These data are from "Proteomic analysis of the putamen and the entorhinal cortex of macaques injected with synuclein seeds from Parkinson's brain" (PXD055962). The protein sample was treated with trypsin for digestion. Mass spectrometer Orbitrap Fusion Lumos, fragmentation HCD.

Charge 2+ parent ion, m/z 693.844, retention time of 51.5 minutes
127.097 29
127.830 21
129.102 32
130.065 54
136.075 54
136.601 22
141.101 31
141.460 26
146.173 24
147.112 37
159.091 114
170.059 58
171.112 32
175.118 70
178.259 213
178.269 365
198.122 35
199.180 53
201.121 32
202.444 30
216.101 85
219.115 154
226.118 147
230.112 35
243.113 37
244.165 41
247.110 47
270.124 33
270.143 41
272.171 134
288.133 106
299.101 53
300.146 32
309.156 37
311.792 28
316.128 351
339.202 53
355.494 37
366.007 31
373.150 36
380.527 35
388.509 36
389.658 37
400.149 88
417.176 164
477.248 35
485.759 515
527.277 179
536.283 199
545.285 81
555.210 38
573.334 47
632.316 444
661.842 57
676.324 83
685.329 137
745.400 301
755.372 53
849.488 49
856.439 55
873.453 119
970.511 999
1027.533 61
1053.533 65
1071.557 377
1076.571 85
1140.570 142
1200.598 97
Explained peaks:
- 970.511: y8
- 485.759: y8^2
- 632.316: y5
- 1071.557: y9
- 316.128: b2
- 745.400: y6
- 536.283: y9^2
- 527.277: y9-H2O^2
- 417.176: b3
- 226.118: internal-PQ
- 685.329: parent-NH3^2
- 272.171: y2
- 873.453: y7
- 159.091: imm. W
- 288.133: a2
- 1200.598: y10
- 545.285: y4
- 175.118: y1
- 856.439: y7-NH3
- 339.202: internal-PQI
- 755.372: b6
- 198.122: internal-PQ-CO
- 477.248: y8-NH3^2
- 201.121: internal-IS
Peptide call: WETPQISC[+71.0371]VPR
Confidence in the match: fair, 75%
Other possibilities: none
Precursor neutral mass: 1385.673 Da